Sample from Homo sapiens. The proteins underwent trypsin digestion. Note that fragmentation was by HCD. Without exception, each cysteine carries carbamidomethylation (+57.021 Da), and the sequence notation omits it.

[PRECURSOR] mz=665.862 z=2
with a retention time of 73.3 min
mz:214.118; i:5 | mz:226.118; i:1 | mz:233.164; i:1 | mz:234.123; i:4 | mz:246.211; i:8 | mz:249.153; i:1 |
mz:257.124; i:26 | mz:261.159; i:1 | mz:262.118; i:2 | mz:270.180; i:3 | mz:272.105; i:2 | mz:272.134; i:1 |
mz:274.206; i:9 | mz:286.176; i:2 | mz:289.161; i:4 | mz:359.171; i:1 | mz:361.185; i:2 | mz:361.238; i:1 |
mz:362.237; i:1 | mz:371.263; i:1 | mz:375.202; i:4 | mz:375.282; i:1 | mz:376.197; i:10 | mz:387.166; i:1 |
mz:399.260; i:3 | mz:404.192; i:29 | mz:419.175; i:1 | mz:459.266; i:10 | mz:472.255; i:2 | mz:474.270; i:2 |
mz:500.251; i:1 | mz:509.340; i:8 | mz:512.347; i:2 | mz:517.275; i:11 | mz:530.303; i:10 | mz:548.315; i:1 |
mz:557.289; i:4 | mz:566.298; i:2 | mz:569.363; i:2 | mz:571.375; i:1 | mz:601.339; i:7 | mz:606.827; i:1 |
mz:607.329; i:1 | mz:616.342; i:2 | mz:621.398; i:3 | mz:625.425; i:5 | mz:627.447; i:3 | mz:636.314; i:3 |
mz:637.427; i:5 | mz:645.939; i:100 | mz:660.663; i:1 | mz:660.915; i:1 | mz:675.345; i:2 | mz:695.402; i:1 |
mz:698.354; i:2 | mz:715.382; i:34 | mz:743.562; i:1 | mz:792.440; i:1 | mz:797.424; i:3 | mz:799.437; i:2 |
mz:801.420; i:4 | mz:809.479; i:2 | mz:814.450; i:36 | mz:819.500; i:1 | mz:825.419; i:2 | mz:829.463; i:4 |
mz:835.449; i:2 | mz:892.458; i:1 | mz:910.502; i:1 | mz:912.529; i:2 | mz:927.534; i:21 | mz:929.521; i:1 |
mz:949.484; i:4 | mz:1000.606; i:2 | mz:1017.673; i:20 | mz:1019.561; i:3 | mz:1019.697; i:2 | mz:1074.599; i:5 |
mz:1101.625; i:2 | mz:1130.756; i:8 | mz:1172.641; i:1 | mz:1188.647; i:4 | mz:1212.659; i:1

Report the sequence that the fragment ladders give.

From precursor m/z 665.862 and charge 2+, the neutral mass comes to 1329.709 Da.

y series, read from the C-terminus, starting from water plus a proton (19.018):
y2 289.161: +270.143 = a gap consistent with N + R
y4 459.266: +170.105 = a gap consistent with A + V, or G + L/I
y5 530.303: +71.037 = A
y6 601.339: +71.036 = A
y7 715.382: +114.043 = N
y8 814.450: +99.068 = V
y9 927.534: +113.084 = L/I
y10 1074.599: +147.065 = F
y11 1188.647: +114.048 = N
Delta mass, final y ion to intact peptide (MH+): 142.07 = a mass that would fit A + A

We read the b series from the N-terminus, starting from a proton (1.007):
b2 257.124: +256.117 = a mass that would fit Q + Q
b3 404.192: +147.068 = F
b4 517.275: +113.083 = L/I
b5 616.342: +99.067 = V
b7 801.420: +185.078 = a gap consistent with A + N, or G + Q

Reading, N- to C-terminus: {142.07}NFLVNAA{170.105}{270.143} (unresolved stretches are given as masses). Any L could be I.

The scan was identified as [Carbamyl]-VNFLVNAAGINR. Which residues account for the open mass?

142.07 = [Carbamyl]-V (calculated 142.074)
170.105 = GI (calculated 170.106)
270.143 = NR (calculated 270.144)
Whole peptide: calculated 1329.715 Da, measured 1329.709.

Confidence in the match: almost certain
Peaks accounted for: y2 +NR at 289.161, y4 +GI at 459.266, y5 +A at 530.303, y6 +A at 601.339, y7 +N at 715.382, y8 +V at 814.450, y9 +L at 927.534, y10 +F at 1074.599, y11 +N at 1188.647, b2 +[Carbamyl]-VN at 257.124, b3 +F at 404.192, b4 +L at 517.275, b5 +V at 616.342, b7 +NA at 801.420, y2-NH3 at 272.134, y7-NH3 at 698.354, y8-NH3 at 797.424, y9-NH3 at 910.502, b3-NH3 at 387.166, b4-NH3 at 500.251, a3 at 376.197, int. VN at 214.118, int. FL-CO at 233.164, int. NF-CO at 234.123, int. FL at 261.159, int. NF at 262.118, int. NFL at 375.202, int. NFLV at 474.270